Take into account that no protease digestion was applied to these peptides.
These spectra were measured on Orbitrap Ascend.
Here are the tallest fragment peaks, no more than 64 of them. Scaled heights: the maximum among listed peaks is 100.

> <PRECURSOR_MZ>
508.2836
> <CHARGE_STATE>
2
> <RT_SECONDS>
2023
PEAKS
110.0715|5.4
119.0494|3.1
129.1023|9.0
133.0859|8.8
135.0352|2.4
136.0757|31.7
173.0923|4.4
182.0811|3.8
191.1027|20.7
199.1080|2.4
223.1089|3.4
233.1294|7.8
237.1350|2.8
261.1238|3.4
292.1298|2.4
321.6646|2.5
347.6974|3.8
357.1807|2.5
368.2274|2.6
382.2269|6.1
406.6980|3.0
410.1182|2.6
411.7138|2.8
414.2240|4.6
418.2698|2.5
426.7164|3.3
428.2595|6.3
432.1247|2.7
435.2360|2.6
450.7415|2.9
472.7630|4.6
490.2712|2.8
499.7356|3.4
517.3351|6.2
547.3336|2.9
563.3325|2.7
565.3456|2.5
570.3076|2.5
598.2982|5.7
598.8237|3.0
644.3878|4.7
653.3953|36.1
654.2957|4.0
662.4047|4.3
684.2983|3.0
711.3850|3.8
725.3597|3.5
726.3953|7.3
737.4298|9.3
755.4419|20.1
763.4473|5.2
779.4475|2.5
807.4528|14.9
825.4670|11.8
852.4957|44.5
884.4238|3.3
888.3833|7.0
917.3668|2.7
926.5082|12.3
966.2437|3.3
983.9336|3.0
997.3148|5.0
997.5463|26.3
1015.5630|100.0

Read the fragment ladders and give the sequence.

Precursor m/z 508.2836, charge 2+, neutral mass 1014.553 Da.

y series, read from the C-terminus, starting from water plus a proton (19.018):
y2 191.1027: +172.0849 = a gap, perhaps A + T
y4 418.2698: +227.1671 = a gap, perhaps K + V
y5 517.3351: +99.0653 = V
y7 755.4419: +238.1068 = a gap, perhaps H + T
y8 852.4957: +97.0538 = P
What is left from the last y ion to MH+: 163.06 = Y

The b ions, taken from the N-terminus, build up from a proton (1.007):
b2 261.1238: +260.1165 = a gap, perhaps L/I + M(+15.99), or P + Y
b(n) 598.2982: +337.1744 = an open gap
b(n) 726.3953: +128.0971 = K
b(n) 825.4670: +99.0717 = V
b(n) 926.5082: +101.0412 = T
Beyond the last b ion, up to the whole peptide (MH+, less water): 71.04 = A

Putting the steps together: YP<gap 238.1068>VKVTA. This is not a full sequence.

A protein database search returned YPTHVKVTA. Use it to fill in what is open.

The gap of 238.1068 is TH, calculated 238.107.
Its calculated mass is 1014.550 Da, and the precursor gives 1014.553.

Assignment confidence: 99%
What each peak is: imm. H = 110.0715; imm. Y = 136.0757; y2-18 = 173.0923; y2 = 191.1027; a2 = 233.1294; b2 = 261.1238; y4 = 418.2698; internal PTHV = 435.2360; y5 = 517.3351; internal PTHVK = 563.3325; a5 = 570.3076; b5 = 598.2982; b6 = 726.3953; y7-18 = 737.4298; y7 = 755.4419; b7-18 = 807.4528; b7 = 825.4670; y8 = 852.4957; b8 = 926.5082; prec = 1015.5630